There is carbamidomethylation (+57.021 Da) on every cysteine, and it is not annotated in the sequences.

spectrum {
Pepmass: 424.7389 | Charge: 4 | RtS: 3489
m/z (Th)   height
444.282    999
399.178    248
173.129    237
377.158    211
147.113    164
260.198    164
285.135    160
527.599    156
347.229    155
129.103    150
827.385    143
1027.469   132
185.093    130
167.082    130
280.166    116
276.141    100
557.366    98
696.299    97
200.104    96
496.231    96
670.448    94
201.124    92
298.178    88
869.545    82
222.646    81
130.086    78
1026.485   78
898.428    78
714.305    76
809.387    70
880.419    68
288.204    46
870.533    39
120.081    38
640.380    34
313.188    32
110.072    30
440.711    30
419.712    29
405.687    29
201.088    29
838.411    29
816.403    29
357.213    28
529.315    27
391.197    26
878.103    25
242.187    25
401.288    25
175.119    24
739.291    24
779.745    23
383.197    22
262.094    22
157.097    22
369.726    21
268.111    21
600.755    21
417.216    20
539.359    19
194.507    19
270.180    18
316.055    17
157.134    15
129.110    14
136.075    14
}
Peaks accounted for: 110.072 = Imm-H, 120.081 = Imm-F, 129.103 = y(1)-18, 130.086 = y(1)-17, 147.113 = y(1), 157.097 = internal PS-28, 167.082 = internal PS-18, 173.129 = internal SI-28, 185.093 = internal PS, 200.104 = internal AQ, 201.124 = internal SI, 222.646 = y(4)^2+, 242.187 = y(2)-18, 260.198 = y(2), 270.180 = y(5)-18^2+, 280.166 = internal LPS-18, 285.135 = b(2), 298.178 = internal LPS, 313.188 = internal IAQ, 347.229 = y(3), 399.178 = b(3), 405.687 = b(7)-17^2+, 440.711 = b(8)-18^2+, 444.282 = y(4), 496.231 = b(4), 539.359 = y(5)-18, 557.366 = y(5), 640.380 = y(12)-18^2+, 670.448 = y(6), 696.299 = b(6)-18, 714.305 = b(6), 809.387 = b(7)-18, 827.385 = b(7), 869.545 = y(8), 880.419 = b(8)-18, 898.428 = b(8), 1026.485 = b(9)
Sequence: FHNPMSIAQILPSLK
Estimated probability: 0.99
Next best: none found
Modifications: none; Elemental formula: C78H126N20O20S; Theoretical neutral mass: 1694.9178 Da; Bonds covered: 12 of 14; Taxon: Homo sapiens; Observed mass: 1694.926 Da

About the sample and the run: The sample comes from Homo sapiens. The sample was digested using trypsin. Which fragmentation method? HCD.